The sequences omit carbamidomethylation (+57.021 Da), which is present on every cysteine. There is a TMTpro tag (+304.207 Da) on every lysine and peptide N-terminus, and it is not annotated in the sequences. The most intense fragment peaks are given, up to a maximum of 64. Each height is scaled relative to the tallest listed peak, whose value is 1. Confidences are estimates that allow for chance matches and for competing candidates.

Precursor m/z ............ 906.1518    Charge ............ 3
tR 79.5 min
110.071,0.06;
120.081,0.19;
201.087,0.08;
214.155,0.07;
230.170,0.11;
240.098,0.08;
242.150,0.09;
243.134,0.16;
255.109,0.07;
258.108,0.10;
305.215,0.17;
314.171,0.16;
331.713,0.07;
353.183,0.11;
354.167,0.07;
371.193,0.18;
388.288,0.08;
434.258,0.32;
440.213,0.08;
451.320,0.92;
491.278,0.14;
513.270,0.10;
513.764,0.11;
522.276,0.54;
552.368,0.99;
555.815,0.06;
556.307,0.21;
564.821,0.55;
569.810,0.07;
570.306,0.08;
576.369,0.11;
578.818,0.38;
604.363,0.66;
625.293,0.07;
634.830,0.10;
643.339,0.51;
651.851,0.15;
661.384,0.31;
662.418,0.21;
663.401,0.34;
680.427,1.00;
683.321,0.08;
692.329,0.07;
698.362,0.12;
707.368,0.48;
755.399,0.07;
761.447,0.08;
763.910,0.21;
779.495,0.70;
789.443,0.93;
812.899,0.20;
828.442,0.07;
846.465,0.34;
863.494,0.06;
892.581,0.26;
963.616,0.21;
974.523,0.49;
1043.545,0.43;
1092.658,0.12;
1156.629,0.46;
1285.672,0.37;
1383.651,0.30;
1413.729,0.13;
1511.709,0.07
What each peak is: 451.32: y1, 552.37: y2, 680.43: y3, 779.50: y4, 892.58: y5, 963.62: y6, 1092.66: y7, 434.26: b1, 491.28: b2, 604.36: b3, 661.38: b4, 789.44: b5, 846.47: b6, 974.52: b7, 1383.65: b10, 1511.71: b11, 662.42: y3-18, 663.40: y3-17, 331.71: y3-18(2+), 1043.55: b8-98, 1156.63: b9-98, 1285.67: b10-98, 1413.73: b11-98, 576.37: a3, 761.45: a5, 201.09: int. EA, 214.16: int. QL-28, 240.10: int. EQ-18, 242.15: int. QL, 243.13: int. LE, 258.11: int. EQ, 314.17: int. LEA, 353.18: int. LEQ-18, 371.19: int. LEQ, 305.22: intact tag
Interpretation: EGLGQGQS(+79.97)LEQLEALVQTK (99%)
Modified residues: phosphorylation on S8
Calculated monoisotopic mass: 2715.4341 Da
Explained intensity: 69%
Bonds covered: 16 of 18
Source protein: Homer protein homolog 3 (HOMER3, Q9NSC5)
Location: 249-267
Taxon: Homo sapiens
Residues whose order the peaks leave open: S8-E10

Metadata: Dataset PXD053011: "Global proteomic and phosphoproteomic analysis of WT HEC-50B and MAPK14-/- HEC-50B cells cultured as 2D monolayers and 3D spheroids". The origin of the sample is Homo sapiens. Sample details: strain: HEC-50B; material: cells; time: 12 days culture; extract: phosphopeptides (Fe-NTA enrichment); mixed conditions: wild type and MAPK14 knockout, 2D monolayer and 3D spheroid; fraction: 3. The peptides come from proteins digested with trypsin. How were the spectra acquired? On Orbitrap Exploris 480, using HCD.